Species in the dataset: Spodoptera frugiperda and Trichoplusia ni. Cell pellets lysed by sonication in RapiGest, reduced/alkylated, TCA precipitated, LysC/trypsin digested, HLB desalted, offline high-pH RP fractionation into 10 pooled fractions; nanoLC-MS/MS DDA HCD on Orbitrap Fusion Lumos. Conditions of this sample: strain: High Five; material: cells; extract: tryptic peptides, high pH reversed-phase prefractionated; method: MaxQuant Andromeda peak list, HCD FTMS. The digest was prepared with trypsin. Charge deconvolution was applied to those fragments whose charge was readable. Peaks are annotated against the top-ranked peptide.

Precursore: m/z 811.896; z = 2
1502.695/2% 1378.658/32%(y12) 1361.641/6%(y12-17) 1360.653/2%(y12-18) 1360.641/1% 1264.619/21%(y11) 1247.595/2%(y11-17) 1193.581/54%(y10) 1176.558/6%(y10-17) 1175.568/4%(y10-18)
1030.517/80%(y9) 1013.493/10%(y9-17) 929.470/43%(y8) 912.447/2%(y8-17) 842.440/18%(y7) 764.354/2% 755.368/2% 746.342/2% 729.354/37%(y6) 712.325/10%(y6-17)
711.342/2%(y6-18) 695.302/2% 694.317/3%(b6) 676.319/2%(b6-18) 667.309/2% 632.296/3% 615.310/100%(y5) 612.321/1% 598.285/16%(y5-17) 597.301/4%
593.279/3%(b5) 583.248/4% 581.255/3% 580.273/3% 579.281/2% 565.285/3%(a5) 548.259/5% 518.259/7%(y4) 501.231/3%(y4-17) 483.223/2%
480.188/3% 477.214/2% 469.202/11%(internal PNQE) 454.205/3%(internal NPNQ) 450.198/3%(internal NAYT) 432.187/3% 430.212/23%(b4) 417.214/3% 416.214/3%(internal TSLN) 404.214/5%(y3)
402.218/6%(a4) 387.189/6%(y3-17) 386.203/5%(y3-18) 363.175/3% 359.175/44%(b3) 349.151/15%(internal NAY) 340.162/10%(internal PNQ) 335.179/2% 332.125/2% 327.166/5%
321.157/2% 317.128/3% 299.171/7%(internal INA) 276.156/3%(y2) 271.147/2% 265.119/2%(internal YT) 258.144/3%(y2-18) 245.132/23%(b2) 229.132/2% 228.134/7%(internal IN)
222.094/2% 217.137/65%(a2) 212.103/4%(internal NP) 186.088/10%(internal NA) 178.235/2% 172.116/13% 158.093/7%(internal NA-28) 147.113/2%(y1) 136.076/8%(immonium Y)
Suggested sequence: MINAYTSLNPNQEK
Probability correct: 99%
Alternatives: none
Share of listed intensity explained: 89%
Bond coverage: 12 of 13
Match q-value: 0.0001
From protein: Tetraspanin (LOC113504478, A0A7E5WP87)
Residues: 263-276
Precursor neutral mass: 1621.777 Da
Stretches of unproven order: M1-I2